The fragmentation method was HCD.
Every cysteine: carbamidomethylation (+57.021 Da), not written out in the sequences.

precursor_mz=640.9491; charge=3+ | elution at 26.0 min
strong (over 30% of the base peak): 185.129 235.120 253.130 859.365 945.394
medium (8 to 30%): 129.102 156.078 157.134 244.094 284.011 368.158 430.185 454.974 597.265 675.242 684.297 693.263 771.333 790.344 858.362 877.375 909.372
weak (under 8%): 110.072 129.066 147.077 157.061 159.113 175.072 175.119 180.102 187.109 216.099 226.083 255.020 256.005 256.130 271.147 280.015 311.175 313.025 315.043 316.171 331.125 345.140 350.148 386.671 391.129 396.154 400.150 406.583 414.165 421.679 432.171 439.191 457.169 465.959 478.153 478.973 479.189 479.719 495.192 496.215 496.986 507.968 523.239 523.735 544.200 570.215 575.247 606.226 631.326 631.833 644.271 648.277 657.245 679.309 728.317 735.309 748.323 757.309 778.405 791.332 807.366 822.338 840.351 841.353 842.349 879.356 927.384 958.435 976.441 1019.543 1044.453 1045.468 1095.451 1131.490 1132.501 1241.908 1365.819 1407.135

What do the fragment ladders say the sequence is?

The precursor has m/z 640.9491 and charge 3+, which gives a neutral mass of 1919.825 Da.

From a start of water plus a proton (19.018), the y ions read from the C-terminal end:
y1 156.078: +137.060 = H
y2 253.130: +97.052 = P
y3 368.158: +115.028 = D
y4 496.215: +128.057 = Q
y5 597.265: +101.050 = T
y6 684.297: +87.032 = S
y7 771.333: +87.036 = S
y8 858.362: +87.029 = S
y9 945.394: +87.032 = S
y10 1044.453: +99.059 = V
y11 1131.490: +87.037 = S
Step from the final y ion to the whole peptide (MH+): 789.34 = unidentified residues

b series | from N-terminus | start H+ (1.007):
b2 185.129: +184.122 = a gap that may be A + L/I (this step gives no order)
b3 316.171: +131.042 = M
b 575.247: +259.076 = unidentified residues
b 790.344: +215.097 = a gap that may be N + T, or Q + S (this step gives no order)
b 877.375: +87.031 = S
b 976.441: +99.066 = V

What the steps support is <gap 184.122>M<gap 259.076><gap 215.097>SVSSSSTQDPH; they leave the rest open.

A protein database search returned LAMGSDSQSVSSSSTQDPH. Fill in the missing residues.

LA weighs 184.121, for the gap of 184.122.
GSD weighs 259.080, for the gap of 259.076.
SQ weighs 215.091, for the gap of 215.097.
Peptide mass: 1919.817 Da (calculated).

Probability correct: 99%
Ions assigned:
- immonium H, 110.072
- internal-SS-CO, 147.077
- y1, 156.078
- internal-SS-H2O, 157.061
- a2, 157.134
- internal-SV-CO, 159.113
- internal-SS, 175.072
- b2, 185.129
- internal-SV, 187.109
- internal-SQ, 216.099
- y2-H2O, 235.120
- internal-QD, 244.094
- y2, 253.130
- b3, 316.171
- internal-DSQ, 331.125
- internal-TQD, 345.140
- y3-H2O, 350.148
- y3, 368.158
- internal-MGSD, 391.129
- internal-STQD, 432.171
- y4-NH3, 479.189
- y4, 496.215
- b6, 575.247
- y5, 597.265
- b7-H2O, 644.271
- y6, 684.297
- y7, 771.333
- b8, 790.344
- y8-H2O, 840.351
- y8, 858.362
- b9-H2O, 859.365
- b9, 877.375
- y9-H2O, 927.384
- y9, 945.394
- b10-H2O, 958.435
- b10, 976.441
- y10, 1044.453
- b11-H2O, 1045.468
- y11, 1131.490
- b12-H2O, 1132.501